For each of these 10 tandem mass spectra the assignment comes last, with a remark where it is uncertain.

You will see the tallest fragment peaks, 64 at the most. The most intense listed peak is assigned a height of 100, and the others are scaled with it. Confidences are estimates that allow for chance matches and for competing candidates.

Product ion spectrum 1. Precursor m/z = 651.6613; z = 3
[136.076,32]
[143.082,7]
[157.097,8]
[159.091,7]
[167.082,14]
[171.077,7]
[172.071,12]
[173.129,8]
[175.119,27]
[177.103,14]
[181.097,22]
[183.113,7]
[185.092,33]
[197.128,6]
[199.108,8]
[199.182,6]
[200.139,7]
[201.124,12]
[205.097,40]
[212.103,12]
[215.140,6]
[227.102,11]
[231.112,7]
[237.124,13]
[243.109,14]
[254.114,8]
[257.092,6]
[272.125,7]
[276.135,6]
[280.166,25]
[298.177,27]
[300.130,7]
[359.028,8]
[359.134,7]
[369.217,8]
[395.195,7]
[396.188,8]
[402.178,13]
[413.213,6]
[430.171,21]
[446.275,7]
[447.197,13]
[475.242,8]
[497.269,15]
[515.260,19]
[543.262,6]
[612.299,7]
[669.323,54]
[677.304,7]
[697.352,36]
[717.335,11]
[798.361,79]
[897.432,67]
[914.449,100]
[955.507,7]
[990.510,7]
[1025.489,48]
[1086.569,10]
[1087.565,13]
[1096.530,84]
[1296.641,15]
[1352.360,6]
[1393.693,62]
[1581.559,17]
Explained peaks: y1 = 175.12, y3 = 475.24, y4 = 612.30, y5 = 669.32, y6 = 798.36, y7 = 897.43, y8 = 1025.49, y9 = 1096.53, y11 = 1296.64, y12 = 1393.69, y12++ = 697.35, b2 = 205.10, b3 = 276.14, b5 = 447.20, b5-NH3 = 430.17, b6-NH3 = 543.26, a2 = 177.10, internal-PS-CO = 157.10, internal-PS-H2O = 167.08, internal-GN = 172.07, internal-SI-CO = 173.13, internal-SI-H2O = 183.11, internal-PS = 185.09, internal-SI = 201.12, internal-AGN = 243.11, internal-IPS-H2O = 280.17, internal-IPS = 298.18, internal-GAGN = 300.13, internal-PSIAQ = 497.27, immonium W = 159.09
First choice: FGAGNIPSIAQVEGHNWR
Confidence: 0.99
Precursor error: -1.6 ppm; Intensity explained: 65%; Measured neutral mass: 1951.962 Da; Termini: one end was not made by the enzyme

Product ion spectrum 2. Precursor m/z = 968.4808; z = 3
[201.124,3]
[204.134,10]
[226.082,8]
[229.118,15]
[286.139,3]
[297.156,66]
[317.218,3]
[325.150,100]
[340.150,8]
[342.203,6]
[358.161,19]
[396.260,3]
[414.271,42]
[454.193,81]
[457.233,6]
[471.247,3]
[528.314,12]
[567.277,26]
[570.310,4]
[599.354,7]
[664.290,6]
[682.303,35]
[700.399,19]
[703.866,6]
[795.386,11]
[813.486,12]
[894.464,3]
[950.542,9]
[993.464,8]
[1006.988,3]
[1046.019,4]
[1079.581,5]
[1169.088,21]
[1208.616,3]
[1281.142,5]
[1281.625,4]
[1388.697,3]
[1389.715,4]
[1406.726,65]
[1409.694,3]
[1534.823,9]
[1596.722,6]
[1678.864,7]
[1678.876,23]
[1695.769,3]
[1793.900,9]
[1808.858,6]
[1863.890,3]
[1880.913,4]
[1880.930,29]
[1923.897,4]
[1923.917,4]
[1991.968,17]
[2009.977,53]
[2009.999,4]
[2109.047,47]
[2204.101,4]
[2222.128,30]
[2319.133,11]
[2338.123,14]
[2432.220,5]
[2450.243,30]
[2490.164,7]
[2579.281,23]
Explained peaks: y2 = 204.13, y3 = 317.22, y4 = 414.27, y5 = 528.31, y6 = 599.35, y7 = 700.40, y8 = 813.49, y9 = 950.54, y10 = 1079.58, y11 = 1208.62, y13 = 1406.73, y13++ = 703.87, y14 = 1534.82, y16 = 1678.88, y17 = 1793.90, y18 = 1880.93, y19 = 2009.98, y20 = 2109.05, y21 = 2222.13, y22++ = 1169.09, y23 = 2450.24, y24 = 2579.28, b3 = 226.08, b4 = 325.15, b5 = 454.19, b6 = 567.28, b7 = 682.30, b8 = 795.39, b9 = 894.46, b24 = 2490.16, y4-H2O = 396.26, y19-H2O = 1991.97, y20-H2O++ = 1046.02, y21-H2O = 2204.10, y22-H2O = 2319.13, y23-H2O = 2432.22, y24-H2O++ = 1281.14, y24-NH3++ = 1281.63, b7-H2O = 664.29, a4 = 297.16, internal-VE-CO = 201.12, internal-VE = 229.12, internal-GVE = 286.14, internal-ELD-H2O = 340.15, internal-VEL = 342.20, internal-ELD = 358.16, internal-VELD = 457.23, internal-ELDL = 471.25
First choice: AN(-17.03)GVELDLVESDGSKPTEEHLTANPLGK
Confidence: 0.70
Measured neutral mass: 2902.421 Da

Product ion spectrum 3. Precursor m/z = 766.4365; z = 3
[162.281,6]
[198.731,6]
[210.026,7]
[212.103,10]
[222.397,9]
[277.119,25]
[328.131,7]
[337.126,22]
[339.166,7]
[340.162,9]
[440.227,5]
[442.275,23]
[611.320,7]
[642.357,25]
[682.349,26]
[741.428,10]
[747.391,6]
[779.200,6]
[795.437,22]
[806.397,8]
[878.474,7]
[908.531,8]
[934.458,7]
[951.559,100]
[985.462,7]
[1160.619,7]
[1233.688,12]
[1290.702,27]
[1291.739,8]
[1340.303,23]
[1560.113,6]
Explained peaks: y4 = 442.28, y6 = 642.36, y7 = 741.43, y9 = 951.56, y12 = 1233.69, y13 = 1290.70, b8 = 611.32, b9 = 682.35, b10 = 795.44, b11 = 908.53, internal-PN = 212.10, internal-GPNA = 340.16
First choice: PTGGAGAVALLVGPNAPIVAEPGLR
Confidence: 0.90
Precursor error: -1.2 ppm; Intensity explained: 61%; Measured neutral mass: 2296.288 Da

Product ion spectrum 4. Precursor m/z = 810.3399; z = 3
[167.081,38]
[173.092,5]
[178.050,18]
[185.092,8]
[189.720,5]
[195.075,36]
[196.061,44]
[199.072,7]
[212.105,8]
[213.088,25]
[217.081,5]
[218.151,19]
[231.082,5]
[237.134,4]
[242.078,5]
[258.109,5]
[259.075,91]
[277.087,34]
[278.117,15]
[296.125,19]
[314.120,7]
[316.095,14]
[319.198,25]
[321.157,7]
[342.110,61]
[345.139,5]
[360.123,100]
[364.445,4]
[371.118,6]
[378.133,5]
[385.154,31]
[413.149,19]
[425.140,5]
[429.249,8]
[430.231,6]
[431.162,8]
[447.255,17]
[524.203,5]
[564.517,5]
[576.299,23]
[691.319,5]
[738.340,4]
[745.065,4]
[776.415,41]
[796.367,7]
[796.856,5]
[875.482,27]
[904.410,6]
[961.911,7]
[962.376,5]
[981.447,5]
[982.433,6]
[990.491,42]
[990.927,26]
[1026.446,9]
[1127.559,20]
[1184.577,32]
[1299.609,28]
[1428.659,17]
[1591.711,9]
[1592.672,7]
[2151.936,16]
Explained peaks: y2 = 218.15, y3 = 319.20, y4 = 447.26, y5 = 576.30, y7 = 776.42, y8 = 875.48, y9 = 990.49, y10 = 1127.56, y11 = 1184.58, y12 = 1299.61, y13 = 1428.66, y14 = 1591.71, y14++ = 796.37, y16++ = 904.41, y17++ = 961.91, y20 = 2151.94, b2 = 277.09, b3 = 378.13, y4-H2O = 429.25, y4-NH3 = 430.23, b2-CH4SO = 213.09, b2-H2O = 259.08, b3-H2O = 360.12, b4-H2O = 431.16, internal-TA = 173.09, internal-SE-H2O = 199.07, internal-SE = 217.08, internal-EQ = 258.11, internal-TAGD = 345.14, internal-DGHD = 425.14
First choice: EM(+15.99)TAGDSEYEDGHDVSLEQTAK with an M+1 precursor
Confidence: 0.99
Intensity explained: 59%; Protein's organism: Verticillium dahliae; Measured neutral mass: 2427.998 Da (M+1 peak)

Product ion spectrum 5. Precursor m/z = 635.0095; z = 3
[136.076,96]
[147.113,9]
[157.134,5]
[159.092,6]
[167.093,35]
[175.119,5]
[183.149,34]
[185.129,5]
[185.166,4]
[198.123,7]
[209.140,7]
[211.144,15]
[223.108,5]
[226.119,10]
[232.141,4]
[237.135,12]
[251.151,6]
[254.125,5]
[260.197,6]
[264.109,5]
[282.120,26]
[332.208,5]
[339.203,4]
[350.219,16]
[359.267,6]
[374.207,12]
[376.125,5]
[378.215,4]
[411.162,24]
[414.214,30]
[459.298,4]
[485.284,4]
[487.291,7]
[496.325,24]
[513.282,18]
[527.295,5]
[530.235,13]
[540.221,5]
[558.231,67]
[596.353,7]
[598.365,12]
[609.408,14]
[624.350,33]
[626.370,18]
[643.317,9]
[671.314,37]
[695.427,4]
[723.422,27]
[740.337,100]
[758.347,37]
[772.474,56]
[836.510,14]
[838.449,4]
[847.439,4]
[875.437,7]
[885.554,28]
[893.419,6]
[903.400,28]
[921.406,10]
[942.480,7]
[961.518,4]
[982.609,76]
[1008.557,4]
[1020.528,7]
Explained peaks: y1 = 147.11, y2 = 260.20, y3 = 359.27, y4 = 496.33, y5 = 609.41, y6 = 772.47, y7 = 885.55, y8 = 982.61, b2 = 282.12, b3 = 411.16, b4 = 558.23, b5 = 671.31, b6 = 758.35, b7 = 921.41, b2-H2O = 264.11, b4-H2O = 540.22, b6-H2O = 740.34, b7-H2O = 903.40, a1 = 167.09, a2 = 254.13, a4 = 530.24, a5 = 643.32, a7 = 893.42, internal-PI-CO = 183.15, internal-HV-CO = 209.14, internal-PI = 211.14, internal-HV = 237.14, internal-LH = 251.15, internal-LHV = 350.22, internal-YPI = 374.21, internal-YLH = 414.21, internal-PIYL = 487.29, internal-YLHV = 513.28, internal-IYLH = 527.30, internal-PIYLH = 624.35, internal-PIYLHV = 723.42, immonium Y = 136.08
First choice: (+57.02)-HSEFISYPIYLHVLK
Confidence: 0.55
Alternatives: H(+57.02)SEFISYPIYLHVLK (0.15)
The fragments leave the site open.
Measured neutral mass: 1902.007 Da

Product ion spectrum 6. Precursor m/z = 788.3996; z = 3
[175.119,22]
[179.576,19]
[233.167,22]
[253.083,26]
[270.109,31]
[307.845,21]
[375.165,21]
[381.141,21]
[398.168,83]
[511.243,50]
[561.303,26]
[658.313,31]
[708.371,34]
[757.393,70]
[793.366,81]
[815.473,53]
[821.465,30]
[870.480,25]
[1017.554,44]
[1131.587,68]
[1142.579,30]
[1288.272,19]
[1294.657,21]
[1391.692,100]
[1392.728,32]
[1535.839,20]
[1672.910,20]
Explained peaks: y6 = 757.39, y7 = 870.48, y8 = 1017.55, y9 = 1131.59, y10 = 1294.66, y11 = 1391.69, b2 = 270.11, b4 = 398.17, b5 = 511.24, b6 = 658.31, internal-NPY = 375.17
First choice: (+57.02)-DPAGLFLSNPYNFLTC(+57.02)HLVK
Confidence: 0.75
Measured neutral mass: 2362.177 Da

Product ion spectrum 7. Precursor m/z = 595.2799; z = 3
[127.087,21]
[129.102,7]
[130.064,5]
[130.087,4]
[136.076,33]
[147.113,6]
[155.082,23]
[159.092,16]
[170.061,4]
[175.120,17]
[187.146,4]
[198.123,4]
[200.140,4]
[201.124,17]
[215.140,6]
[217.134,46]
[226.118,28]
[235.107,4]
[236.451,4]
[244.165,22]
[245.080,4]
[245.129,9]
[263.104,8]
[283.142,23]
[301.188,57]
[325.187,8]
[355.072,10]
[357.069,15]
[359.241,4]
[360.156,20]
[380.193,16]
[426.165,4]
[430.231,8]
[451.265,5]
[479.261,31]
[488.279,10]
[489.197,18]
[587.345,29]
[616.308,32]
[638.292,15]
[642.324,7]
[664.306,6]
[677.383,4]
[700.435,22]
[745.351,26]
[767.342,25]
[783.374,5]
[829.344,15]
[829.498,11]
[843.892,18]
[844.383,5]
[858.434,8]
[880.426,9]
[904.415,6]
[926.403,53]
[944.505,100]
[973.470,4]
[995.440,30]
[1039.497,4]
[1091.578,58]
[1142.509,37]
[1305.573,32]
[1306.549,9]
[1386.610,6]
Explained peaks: y1 = 147.11, y2 = 244.17, y3 = 301.19, y4 = 430.23, y5 = 616.31, y6 = 745.35, y7 = 858.43, y8 = 995.44, y9 = 1142.51, y10 = 1305.57, y14++ = 843.89, b2 = 155.08, b4 = 380.19, b5 = 479.26, b6 = 642.32, b8 = 926.40, y1-H2O = 129.10, y1-NH3 = 130.09, a2 = 127.09, a5 = 451.27, internal-PQ-CO = 198.12, internal-PQ = 226.12, internal-GPQ = 283.14, internal-PQV = 325.19, immonium Y = 136.08, immonium W = 159.09
First choice: PGPQVYFDIEWEGPK plus a sodium ion in place of a proton (+21.982 Da), site not determined
Confidence: 0.90
Protein's organism: Verticillium dahliae; Measured neutral mass: 1782.818 Da

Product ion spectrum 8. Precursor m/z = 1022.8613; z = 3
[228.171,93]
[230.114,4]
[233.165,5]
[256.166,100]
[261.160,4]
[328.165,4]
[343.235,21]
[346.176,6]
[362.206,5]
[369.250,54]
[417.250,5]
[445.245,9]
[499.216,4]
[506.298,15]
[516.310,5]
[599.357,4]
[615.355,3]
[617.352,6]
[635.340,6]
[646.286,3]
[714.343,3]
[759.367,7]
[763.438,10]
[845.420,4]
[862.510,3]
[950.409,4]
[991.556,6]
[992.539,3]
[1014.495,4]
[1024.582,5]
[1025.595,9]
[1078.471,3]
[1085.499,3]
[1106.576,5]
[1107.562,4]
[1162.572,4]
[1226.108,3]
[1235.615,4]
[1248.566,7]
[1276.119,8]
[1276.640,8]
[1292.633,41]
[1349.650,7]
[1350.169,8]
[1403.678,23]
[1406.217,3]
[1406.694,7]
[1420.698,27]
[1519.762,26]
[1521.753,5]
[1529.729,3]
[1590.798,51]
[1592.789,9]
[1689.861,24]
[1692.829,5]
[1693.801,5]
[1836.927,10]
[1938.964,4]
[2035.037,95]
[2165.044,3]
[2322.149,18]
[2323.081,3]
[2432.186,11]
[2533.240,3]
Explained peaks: y3 = 343.24, y4 = 506.30, y5 = 635.34, y6 = 763.44, y7 = 862.51, y8 = 991.56, y9 = 1106.58, y10 = 1235.62, y11 = 1292.63, y12 = 1420.70, y13 = 1519.76, y14 = 1590.80, y15 = 1689.86, y16 = 1836.93, y18 = 2035.04, y21 = 2322.15, y23++ = 1276.12, y24++ = 1349.65, y25++ = 1406.22, b2 = 256.17, b3 = 369.25, b4 = 516.31, y12-NH3 = 1403.68, y23-H2O = 2533.24, b5-H2O = 599.36, a2 = 228.17, internal-TQ = 230.11, internal-IF-CO = 233.17, internal-IF = 261.16, internal-PTF-H2O = 328.17, internal-PTF = 346.18, internal-IFT = 362.21, internal-FVAV = 417.25, internal-PTFV = 445.25, internal-PTFVAV = 615.36
First choice: (+57.02)-VVIFTQGTEPTFVAVQGEDEVKEYPVK
Confidence: 0.70
Measured neutral mass: 3065.562 Da

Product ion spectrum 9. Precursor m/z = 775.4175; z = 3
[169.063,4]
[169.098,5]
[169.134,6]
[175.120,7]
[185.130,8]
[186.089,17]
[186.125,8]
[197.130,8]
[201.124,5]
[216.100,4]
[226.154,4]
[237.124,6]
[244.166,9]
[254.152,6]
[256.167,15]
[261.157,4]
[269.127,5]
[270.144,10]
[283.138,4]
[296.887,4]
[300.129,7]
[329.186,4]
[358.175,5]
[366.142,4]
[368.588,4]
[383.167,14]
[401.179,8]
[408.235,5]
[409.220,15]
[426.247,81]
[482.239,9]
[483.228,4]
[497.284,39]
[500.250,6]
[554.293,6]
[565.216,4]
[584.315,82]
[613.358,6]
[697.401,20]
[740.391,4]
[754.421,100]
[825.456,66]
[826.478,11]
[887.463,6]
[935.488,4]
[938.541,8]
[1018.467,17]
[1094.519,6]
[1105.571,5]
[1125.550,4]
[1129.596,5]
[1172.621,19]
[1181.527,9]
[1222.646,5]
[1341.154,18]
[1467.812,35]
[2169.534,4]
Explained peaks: y1 = 175.12, y4 = 426.25, y5 = 497.28, y6 = 584.32, y7 = 697.40, y8 = 754.42, y9 = 825.46, y10 = 938.54, y15 = 1467.81, b2 = 186.09, b3 = 300.13, b4 = 401.18, b5 = 500.25, y4-H2O = 408.24, y4-NH3 = 409.22, b2-NH3 = 169.06, b4-H2O = 383.17, b5-H2O = 482.24, b5-NH3 = 483.23, internal-AP = 169.10, internal-PV-CO = 169.13, internal-IA = 185.13, internal-GK = 186.13, internal-PV = 197.13, internal-TV = 201.12, internal-NT = 216.10, internal-KP = 226.15, internal-N(+0.98)GGK = 358.18
First choice: ANNTVN(+0.98)GGKPVVSFIAGISAPPGR
Confidence: 0.85
Precursor error: +1.0 ppm; Intensity explained: 73%; Protein's organism: Verticillium dahliae; Measured neutral mass: 2323.231 Da

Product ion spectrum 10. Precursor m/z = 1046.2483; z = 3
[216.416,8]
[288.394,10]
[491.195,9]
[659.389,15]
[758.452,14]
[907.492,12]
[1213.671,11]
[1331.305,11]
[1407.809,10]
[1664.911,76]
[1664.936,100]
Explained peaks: y6 = 659.39, y7 = 758.45, y16 = 1664.94, b17 = 1664.91
First choice: GTVIIVATEGSTIDIPPGSILENVVVQGSLR with an M+2 precursor
Confidence: 0.60
Measured neutral mass: 3135.723 Da (M+2 peak)

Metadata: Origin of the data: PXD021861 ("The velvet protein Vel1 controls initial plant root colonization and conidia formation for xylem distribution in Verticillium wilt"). The specimen is from Verticillium dahliae JR2. Digestion was done with trypsin. The peptides were measured on Q Exactive HF. Multiply charged fragments may be listed at their singly charged m/z, since the data were charge-deconvoluted.